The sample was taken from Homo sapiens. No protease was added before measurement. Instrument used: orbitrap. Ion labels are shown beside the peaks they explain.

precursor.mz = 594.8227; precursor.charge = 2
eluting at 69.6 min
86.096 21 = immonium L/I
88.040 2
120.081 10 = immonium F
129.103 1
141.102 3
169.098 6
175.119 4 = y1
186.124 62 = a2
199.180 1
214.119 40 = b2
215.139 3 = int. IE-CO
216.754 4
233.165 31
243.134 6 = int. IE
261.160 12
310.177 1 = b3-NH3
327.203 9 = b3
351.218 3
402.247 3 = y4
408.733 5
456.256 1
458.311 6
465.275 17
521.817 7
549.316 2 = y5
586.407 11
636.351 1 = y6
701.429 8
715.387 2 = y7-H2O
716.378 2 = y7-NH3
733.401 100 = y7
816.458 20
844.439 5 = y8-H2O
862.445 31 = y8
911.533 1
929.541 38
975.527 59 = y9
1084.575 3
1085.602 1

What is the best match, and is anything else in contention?
NVIEPSFGLGR
Est. probability: 0.99

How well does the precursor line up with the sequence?
Theoretical m/z = 594.8222, thus error = +0.8 ppm.

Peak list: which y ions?
y1, y4, y5, y6, y7, y8 and y9.

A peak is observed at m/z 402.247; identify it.
m/z 402.247: y4, the last 4 residues (GLGR), charge 1+.